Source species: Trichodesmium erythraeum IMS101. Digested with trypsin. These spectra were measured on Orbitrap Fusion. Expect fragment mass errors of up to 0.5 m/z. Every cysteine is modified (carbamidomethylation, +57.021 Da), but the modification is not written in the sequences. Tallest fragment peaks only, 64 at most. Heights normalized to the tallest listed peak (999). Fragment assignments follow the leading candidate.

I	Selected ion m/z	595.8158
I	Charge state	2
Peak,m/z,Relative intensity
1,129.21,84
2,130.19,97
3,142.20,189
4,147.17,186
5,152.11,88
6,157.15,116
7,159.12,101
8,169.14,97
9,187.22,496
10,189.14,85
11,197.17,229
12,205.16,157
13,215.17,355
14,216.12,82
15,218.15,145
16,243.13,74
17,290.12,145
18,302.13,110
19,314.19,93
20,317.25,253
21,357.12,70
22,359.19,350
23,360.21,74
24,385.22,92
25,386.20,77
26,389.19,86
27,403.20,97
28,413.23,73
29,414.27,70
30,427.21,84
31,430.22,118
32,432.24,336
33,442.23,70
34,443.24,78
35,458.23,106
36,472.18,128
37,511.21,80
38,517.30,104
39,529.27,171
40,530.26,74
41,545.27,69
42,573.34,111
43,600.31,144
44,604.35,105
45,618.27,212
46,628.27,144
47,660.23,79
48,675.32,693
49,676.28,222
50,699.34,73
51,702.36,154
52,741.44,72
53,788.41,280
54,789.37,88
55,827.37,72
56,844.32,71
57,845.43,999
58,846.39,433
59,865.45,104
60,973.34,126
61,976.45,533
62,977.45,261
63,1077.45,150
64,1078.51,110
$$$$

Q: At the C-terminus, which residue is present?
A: That is lysine (K).

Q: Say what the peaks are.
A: 845.43 y8, 675.32 y6, 976.45 y9, 187.22 a2, 846.39 y8 isotope, 215.17 b2, 432.24 y4, 788.41 y7, 977.45 y9 isotope, 317.25 y3, 197.17 b2-H2O, 676.28 y6 isotope, 618.27 y5, 147.17 y1, 1077.45 y10, 218.15 y2, 600.31 y5-H2O, 973.34 b9, 573.34 b6, 1078.51 y10 isotope, 159.12 imm. W, 403.20 b4, 385.22 b4-H2O, 789.37 y7 isotope, 827.37 y8-H2O, 741.44 b7-H2O, 545.27 a6

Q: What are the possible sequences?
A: LTMGLGWDVAK, probability 99%

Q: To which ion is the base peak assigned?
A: The annotation at m/z 845.43 is y8, which stands for the last 8 residues (GLGWDVAK), charge 1+.

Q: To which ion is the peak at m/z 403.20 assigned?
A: The peak at m/z 403.20 belongs to b4, i.e. the first 4 residues (LTMG), charge 1+.

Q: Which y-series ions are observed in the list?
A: y1, y2, y3, y4, y5, y6, y7, y8, y9 and y10.

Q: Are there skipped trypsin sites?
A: None.